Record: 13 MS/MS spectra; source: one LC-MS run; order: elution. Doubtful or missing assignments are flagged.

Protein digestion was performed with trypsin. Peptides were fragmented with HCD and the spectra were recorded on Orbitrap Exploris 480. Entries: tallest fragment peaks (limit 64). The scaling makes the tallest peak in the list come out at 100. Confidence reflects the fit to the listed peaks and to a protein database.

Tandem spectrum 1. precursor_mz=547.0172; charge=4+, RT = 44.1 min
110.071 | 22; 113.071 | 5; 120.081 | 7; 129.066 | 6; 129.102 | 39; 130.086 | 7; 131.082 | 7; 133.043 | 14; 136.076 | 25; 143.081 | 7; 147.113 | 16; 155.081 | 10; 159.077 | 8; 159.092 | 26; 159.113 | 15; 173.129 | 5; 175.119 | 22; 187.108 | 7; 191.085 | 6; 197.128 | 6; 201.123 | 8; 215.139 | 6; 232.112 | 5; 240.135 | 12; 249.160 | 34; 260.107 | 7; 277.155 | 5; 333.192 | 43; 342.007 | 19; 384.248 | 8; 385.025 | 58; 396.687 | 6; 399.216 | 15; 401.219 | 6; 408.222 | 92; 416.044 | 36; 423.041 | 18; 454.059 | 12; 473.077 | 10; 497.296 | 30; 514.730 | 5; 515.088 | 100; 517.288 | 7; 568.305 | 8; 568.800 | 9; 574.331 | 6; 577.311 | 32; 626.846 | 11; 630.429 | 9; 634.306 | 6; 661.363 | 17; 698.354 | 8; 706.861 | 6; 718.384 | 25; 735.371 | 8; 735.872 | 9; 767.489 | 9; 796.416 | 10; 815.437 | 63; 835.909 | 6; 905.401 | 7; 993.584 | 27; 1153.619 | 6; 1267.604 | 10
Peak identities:
y1 175.119
y5 630.429
y6 767.489
y6++ 384.248
y8 993.584
y8++ 497.296
y9 1153.619
y9++ 577.311
y10++ 626.846
y11++ 706.861
y12++ 735.371
y15++ 835.909
b2 159.077
y9-H2O++ 568.305
y9-NH3++ 568.800
y11-NH3++ 698.354
b3-H2O 240.135
a2 131.082
H immonium 110.071
C(cam) immonium 133.043
y12++ iso1 735.872
Top candidate: GTVEQGGSGC[Carbamidomethyl]VC[Carbamidomethyl]PEHTLIKR
ID confidence: firm, 99%
Molecular formula: C89H149N29O31S2 | Backbone bonds with an ion: 10 of 19 | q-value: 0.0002

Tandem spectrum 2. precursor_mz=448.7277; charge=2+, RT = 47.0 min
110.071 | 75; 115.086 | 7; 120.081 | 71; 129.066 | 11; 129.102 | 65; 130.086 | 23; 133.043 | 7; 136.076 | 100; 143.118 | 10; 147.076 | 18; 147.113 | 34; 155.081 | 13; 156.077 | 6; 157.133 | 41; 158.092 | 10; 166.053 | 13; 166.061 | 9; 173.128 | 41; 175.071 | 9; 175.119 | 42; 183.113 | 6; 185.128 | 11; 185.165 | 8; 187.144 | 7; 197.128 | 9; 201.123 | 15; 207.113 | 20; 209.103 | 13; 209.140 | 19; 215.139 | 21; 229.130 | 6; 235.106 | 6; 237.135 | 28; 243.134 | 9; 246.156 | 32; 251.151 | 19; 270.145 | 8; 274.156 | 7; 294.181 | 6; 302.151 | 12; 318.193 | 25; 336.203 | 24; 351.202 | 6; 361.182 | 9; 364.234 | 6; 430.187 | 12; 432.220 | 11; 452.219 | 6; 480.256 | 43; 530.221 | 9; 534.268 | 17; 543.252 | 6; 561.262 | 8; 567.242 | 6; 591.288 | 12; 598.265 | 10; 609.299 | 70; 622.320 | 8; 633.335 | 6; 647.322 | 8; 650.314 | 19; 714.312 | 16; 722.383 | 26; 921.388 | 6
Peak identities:
y1 175.119
y2 246.156
y4 480.256
y5 609.299
y6 722.383
b2 175.071
y1-NH3 158.092
y2-NH3 229.130
y5-H2O 591.288
b3-H2O 270.145
a2 147.076
F immonium 120.081
Top candidate: SSIESFAR
ID confidence: firm, 99%
Molecular formula: C38H61N11O14 | Backbone bonds with an ion: 5 of 7 | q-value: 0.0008

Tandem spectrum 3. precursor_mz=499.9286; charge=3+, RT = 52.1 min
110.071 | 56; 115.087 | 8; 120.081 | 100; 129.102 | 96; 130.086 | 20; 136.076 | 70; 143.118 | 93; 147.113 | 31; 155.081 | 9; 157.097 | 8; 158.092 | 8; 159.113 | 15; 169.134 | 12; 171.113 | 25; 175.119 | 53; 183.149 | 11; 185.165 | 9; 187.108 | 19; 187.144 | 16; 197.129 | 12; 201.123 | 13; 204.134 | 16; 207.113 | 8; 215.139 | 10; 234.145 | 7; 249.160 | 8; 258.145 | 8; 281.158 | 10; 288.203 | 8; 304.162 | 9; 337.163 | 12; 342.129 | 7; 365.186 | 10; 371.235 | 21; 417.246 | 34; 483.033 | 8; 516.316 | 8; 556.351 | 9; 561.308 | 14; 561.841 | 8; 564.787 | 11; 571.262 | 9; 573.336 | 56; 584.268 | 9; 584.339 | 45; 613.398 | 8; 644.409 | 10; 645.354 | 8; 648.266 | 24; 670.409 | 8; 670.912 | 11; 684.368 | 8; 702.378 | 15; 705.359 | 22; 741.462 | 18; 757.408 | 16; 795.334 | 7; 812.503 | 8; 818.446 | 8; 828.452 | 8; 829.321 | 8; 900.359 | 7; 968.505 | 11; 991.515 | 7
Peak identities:
y1 147.113
y2 204.134
y7 757.408
y8 828.452
y9 991.515
y10++ 564.787
b2 171.113
y1-H2O 129.102
y1-NH3 130.086
y2-NH3 187.108
a2 143.118
int(AQH) 337.163
int(PED) 342.129
H immonium 110.071
Y immonium 136.076
Top candidate: GIAQHYAPEDLVGK
ID confidence: firm, 99%
Molecular formula: C67H104N18O21 | Backbone bonds with an ion: 7 of 13 | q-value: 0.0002

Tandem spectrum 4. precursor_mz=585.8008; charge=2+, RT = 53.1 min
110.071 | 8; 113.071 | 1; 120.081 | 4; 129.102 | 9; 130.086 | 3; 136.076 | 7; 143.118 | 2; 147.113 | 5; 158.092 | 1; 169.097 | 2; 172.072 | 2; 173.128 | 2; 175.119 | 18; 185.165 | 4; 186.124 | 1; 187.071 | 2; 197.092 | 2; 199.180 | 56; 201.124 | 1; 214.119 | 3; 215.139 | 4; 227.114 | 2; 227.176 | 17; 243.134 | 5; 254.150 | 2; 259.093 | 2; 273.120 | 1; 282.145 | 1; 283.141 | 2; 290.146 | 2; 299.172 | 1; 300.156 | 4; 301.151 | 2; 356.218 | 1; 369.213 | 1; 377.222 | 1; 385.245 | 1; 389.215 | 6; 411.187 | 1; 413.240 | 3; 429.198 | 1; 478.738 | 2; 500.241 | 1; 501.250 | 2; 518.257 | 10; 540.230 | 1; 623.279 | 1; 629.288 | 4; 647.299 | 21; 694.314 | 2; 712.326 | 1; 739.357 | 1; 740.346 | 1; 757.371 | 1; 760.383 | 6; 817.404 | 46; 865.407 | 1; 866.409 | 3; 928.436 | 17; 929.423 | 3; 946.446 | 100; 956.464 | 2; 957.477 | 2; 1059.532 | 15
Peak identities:
y4 501.250
y6 757.371
y8 957.477
b2 214.119
b3 301.151
y2-H2O 215.139
y6-H2O 739.357
y6-NH3 740.346
b2-NH3 197.092
b3-H2O 283.141
a2 186.124
H immonium 110.071
Top candidate: VNSIQQHMTL
ID confidence: fair, 70%

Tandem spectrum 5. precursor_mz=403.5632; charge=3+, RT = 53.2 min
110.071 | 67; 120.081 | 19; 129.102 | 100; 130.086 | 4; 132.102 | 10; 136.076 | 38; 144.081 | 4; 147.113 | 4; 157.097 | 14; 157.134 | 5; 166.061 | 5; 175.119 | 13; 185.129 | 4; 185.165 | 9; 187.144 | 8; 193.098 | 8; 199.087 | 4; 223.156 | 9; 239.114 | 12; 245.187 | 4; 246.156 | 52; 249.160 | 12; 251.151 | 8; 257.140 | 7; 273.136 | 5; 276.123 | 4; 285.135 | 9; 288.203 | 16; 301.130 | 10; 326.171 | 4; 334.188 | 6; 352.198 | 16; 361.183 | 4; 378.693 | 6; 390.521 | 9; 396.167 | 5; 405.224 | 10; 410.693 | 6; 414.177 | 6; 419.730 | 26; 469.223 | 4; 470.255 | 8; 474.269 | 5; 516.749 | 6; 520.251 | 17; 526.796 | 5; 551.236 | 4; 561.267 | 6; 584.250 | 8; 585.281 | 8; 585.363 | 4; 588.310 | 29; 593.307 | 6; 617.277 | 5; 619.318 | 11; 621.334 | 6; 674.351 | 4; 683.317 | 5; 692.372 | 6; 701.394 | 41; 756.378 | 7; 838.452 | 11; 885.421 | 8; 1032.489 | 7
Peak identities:
y1 175.119
y2 246.156
y3 361.183
y4 474.269
y5 588.310
y6 701.394
y7 838.452
y7++ 419.730
y8++ 470.255
y9++ 526.796
b2 157.097
a2 129.102
int(HI-CO) 223.156
int(TH) 239.114
int(HI) 251.151
int(LTH-H2O) 334.188
int(LTH) 352.198
H immonium 110.071
Top candidate: GVLTHINLDAR
ID confidence: firm, 99%
Molecular formula: C52H89N17O16 | Backbone bonds with an ion: 9 of 10 | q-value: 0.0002

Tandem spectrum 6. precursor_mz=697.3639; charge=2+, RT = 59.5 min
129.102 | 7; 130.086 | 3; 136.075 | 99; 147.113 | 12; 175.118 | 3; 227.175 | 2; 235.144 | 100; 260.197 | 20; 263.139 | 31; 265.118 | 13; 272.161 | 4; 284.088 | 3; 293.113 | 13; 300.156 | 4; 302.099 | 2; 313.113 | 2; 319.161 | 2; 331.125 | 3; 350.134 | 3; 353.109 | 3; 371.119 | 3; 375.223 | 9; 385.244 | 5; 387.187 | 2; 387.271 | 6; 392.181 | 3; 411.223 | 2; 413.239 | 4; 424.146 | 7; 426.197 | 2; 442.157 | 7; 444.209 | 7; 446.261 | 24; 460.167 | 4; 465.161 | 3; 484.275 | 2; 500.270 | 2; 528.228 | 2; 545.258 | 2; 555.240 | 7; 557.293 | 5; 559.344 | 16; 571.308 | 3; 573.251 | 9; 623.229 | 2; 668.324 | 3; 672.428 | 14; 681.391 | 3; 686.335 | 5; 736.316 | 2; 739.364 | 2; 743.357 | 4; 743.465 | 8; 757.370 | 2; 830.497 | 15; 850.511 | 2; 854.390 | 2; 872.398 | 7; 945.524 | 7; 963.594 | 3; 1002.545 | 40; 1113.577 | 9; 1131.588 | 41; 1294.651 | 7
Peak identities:
y1 147.113
y2 260.197
y3 375.223
y4 446.261
y5 559.344
y6 672.428
y7 743.465
y8 830.497
y9 945.524
y10 1002.545
y11 1131.588
y12 1294.651
b2 263.139
b3 392.181
y1-H2O 129.102
y1-NH3 130.086
y11-H2O 1113.577
y11-H2O++ 557.293
a2 235.144
int(LI) 227.175
int(YE-CO) 265.118
int(SAL) 272.161
int(EGD-H2O) 284.088
int(YE) 293.113
int(IAD) 300.156
int(EGD) 302.099
int(GDSA) 331.125
int(YEG) 350.134
int(SALI) 385.244
int(DSAL) 387.187
int(LIAD) 413.239
int(YEGD) 465.161
Y immonium 136.075
Top candidate: VYEGDSALIADIK
ID confidence: firm, 99%
Molecular formula: C62H100N14O22 | Backbone bonds with an ion: 12 of 12 | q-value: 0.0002

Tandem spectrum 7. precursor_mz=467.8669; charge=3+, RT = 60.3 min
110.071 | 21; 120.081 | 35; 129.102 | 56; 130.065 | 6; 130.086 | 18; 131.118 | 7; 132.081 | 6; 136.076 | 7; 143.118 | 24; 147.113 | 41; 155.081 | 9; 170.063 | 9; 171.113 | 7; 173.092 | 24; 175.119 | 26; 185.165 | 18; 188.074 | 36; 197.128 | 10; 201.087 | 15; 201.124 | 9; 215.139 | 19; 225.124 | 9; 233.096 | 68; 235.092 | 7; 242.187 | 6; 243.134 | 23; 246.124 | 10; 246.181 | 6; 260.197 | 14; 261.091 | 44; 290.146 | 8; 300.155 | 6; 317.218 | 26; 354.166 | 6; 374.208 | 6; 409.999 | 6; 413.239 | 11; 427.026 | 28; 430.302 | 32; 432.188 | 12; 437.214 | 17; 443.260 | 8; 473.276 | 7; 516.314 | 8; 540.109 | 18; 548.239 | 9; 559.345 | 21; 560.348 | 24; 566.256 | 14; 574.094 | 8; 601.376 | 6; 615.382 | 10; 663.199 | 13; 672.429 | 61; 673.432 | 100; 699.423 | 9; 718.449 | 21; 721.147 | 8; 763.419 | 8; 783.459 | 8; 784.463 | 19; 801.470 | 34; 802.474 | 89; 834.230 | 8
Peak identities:
y1 175.119
y2 290.146
y3 437.214
y4 566.256
y4-H2O 548.239
b2-NH3 225.124
F immonium 120.081
Top candidate: LQEIEGLEFDR and an iron(III) ion in place of three protons (+52.911 Da), position not fixed by the fragments
ID confidence: tentative, 40%

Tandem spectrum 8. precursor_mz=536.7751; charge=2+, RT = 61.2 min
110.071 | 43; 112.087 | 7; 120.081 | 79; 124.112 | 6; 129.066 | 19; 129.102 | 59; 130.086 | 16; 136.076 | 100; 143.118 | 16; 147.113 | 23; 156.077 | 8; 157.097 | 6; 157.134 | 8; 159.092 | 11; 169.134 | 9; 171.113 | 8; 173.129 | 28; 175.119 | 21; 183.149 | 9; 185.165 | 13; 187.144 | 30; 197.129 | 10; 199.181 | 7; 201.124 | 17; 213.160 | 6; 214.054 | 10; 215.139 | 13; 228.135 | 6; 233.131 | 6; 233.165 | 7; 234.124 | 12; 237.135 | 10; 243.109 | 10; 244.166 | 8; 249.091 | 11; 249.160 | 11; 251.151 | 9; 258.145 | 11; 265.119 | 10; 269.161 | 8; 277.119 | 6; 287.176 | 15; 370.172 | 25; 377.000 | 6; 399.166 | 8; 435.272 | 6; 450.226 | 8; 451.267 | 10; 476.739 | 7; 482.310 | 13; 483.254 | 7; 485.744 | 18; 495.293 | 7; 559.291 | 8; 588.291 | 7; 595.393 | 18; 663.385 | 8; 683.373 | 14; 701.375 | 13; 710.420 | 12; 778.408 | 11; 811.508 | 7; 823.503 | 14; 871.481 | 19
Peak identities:
y3 370.172
y4 483.254
y6 683.373
b2 129.066
b3 243.109
int(SLIH) 451.267
H immonium 110.071
F immonium 120.081
Top candidate: GANFSLIHVD
ID confidence: fair, 75%

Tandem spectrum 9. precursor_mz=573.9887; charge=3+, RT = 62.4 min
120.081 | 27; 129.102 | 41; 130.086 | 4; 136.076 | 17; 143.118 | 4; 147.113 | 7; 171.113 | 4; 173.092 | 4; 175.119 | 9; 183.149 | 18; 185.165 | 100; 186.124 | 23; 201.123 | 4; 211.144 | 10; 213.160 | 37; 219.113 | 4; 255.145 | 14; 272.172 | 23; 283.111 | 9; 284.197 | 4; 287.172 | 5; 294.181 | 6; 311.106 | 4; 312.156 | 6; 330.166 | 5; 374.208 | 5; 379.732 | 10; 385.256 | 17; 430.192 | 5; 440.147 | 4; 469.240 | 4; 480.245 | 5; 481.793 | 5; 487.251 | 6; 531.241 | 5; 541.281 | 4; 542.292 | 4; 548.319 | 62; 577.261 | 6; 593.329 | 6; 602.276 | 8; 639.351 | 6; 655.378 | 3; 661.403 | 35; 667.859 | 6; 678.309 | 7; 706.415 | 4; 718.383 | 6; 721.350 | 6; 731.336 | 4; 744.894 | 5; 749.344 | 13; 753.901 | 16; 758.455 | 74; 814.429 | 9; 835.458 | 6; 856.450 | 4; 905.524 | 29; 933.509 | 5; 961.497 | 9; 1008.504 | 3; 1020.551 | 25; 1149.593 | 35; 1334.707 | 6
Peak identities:
y1 175.119
y2 272.172
y3 385.256
y4 548.319
y5 661.403
y6 758.455
y6++ 379.732
y7 905.524
y8 1020.551
y9 1149.593
y10++ 639.351
y12++ 718.383
y13++ 753.901
b2 213.160
b3 284.197
b8 814.429
b9 961.497
b12 1334.707
b12++ 667.859
y2-NH3 255.145
y13-H2O++ 744.894
a2 185.165
a9 933.509
int(VA-CO) 143.118
int(VA) 171.113
int(AT) 173.092
int(PL-CO) 183.149
int(GK) 186.124
int(PL) 211.144
int(TGK) 287.172
int(PLY) 374.208
int(GKED) 430.192
F immonium 120.081
Y immonium 136.076
Top candidate: LVATGKEDFPLYLPR selected as M+1
ID confidence: firm, 99%
Molecular formula: C81H127N19O22 | Backbone bonds with an ion: 12 of 14 | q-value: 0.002

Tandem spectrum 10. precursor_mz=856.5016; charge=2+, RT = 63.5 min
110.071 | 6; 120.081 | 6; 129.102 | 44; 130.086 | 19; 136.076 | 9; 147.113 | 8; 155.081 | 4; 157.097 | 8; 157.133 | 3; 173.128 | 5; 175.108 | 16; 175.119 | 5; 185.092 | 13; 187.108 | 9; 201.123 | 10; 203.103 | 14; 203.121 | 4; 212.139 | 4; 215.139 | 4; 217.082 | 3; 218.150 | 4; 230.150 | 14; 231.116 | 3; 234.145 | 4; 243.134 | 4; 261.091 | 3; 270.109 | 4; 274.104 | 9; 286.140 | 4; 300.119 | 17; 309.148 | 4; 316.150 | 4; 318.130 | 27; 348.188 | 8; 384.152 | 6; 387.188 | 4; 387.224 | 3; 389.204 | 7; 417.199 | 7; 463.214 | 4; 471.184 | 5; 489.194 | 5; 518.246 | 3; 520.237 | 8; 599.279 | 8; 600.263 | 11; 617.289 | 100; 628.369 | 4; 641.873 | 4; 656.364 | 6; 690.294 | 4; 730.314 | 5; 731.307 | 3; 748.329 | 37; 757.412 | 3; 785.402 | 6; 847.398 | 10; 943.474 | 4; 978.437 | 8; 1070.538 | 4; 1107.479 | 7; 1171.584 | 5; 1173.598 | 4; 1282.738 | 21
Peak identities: -
Top candidate: none found

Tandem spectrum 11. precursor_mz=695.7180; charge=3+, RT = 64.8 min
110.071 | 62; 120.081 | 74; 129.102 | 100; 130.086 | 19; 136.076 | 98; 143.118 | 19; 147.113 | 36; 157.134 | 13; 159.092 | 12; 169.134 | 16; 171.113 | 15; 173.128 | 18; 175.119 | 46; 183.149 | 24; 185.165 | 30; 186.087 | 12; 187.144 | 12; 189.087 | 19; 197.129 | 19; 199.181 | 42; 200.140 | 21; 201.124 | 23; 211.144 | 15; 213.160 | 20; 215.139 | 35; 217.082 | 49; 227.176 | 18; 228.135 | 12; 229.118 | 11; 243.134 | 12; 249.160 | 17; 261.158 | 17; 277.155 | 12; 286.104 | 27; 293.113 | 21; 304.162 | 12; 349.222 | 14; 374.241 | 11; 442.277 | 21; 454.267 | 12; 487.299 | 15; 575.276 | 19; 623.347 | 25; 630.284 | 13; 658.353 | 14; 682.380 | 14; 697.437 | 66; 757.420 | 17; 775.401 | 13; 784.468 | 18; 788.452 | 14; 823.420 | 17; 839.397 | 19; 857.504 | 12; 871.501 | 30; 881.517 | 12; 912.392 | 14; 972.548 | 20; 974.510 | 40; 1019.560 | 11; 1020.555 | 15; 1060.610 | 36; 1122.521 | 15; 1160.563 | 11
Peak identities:
y1 175.119
y4 487.299
y6 697.437
y6++ 349.222
y7 784.468
y8 871.501
y9 972.548
b2 200.140
b9 881.517
Top candidate: AKPGSVLIDMTTSSPLLAQR
ID confidence: good, 90%
Molecular formula: C90H157N25O29S | Backbone bonds with an ion: 8 of 19 | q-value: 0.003

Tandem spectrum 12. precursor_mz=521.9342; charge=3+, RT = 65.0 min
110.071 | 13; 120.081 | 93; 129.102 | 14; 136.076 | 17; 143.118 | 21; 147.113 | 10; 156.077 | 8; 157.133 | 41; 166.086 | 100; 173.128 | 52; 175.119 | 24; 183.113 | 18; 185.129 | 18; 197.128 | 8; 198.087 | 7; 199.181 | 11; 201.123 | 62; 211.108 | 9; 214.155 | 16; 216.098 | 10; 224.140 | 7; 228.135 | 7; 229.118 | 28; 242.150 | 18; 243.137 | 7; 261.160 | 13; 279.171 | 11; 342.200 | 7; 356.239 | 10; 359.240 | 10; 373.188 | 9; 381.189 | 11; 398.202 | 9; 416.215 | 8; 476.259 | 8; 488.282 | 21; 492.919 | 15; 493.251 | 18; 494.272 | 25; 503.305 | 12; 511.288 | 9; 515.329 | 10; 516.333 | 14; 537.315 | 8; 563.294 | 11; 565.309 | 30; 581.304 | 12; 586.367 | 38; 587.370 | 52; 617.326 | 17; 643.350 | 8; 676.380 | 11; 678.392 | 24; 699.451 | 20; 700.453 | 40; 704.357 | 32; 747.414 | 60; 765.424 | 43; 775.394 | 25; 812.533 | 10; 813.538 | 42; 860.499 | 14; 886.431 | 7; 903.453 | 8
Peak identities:
y1 175.119
y3 359.240
y4 488.282
y5 617.326
y6 704.357
y7 775.394
y8 903.453
b2 201.123
b4 416.215
y8-NH3 886.431
b2-H2O 183.113
b4-H2O 398.202
b5-H2O 511.288
a2 173.128
int(LMQ) 373.188
Top candidate: SLNTLMQASEELAR selected as M+1
ID confidence: firm, 99%
Molecular formula: C64H111N19O24S | Backbone bonds with an ion: 9 of 13 | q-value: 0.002

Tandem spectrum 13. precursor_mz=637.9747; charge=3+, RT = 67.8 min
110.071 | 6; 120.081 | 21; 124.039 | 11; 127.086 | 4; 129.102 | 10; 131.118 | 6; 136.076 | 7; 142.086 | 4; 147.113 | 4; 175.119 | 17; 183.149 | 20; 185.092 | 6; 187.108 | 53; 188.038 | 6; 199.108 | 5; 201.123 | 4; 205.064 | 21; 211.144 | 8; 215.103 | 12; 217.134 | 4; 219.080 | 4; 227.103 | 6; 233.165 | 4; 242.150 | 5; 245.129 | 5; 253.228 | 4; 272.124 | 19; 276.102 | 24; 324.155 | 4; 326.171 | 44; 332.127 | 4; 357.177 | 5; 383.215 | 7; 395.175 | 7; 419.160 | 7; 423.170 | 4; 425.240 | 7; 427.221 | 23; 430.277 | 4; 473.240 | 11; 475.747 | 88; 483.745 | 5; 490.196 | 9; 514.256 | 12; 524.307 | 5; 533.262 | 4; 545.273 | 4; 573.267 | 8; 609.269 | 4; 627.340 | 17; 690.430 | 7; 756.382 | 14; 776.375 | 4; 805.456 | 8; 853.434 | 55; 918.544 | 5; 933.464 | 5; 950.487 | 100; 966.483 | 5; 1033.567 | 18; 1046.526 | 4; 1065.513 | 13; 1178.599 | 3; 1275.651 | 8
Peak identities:
y1 175.119
y3 383.215
y4 514.256
y5 627.340
y6 756.382
y7 853.434
y7++ 427.221
y8 950.487
y8++ 475.747
y9 1065.513
y9++ 533.262
y10 1178.599
y11 1275.651
b2 215.103
b3 272.124
b4 419.160
b5 490.196
y8-NH3 933.464
b6-CH4SO 573.267
a2 187.108
int(PL-CO) 183.149
int(PE-CO) 199.108
int(GM[Oxidation]) 205.064
int(PL) 211.144
int(FP-CO) 217.134
int(M[Oxidation]A) 219.080
int(PE) 227.103
int(FP) 245.129
int(GM[Oxidation]A) 276.102
int(PPE) 324.155
int(PLD) 326.171
int(GM[Oxidation]AF) 423.170
int(FPLD) 473.240
H immonium 110.071
F immonium 120.081
Top candidate: DVGM[Oxidation]AFPLDPPELMAHR
ID confidence: firm, 99%
Molecular formula: C84H130N22O25S2 | Backbone bonds with an ion: 14 of 16 | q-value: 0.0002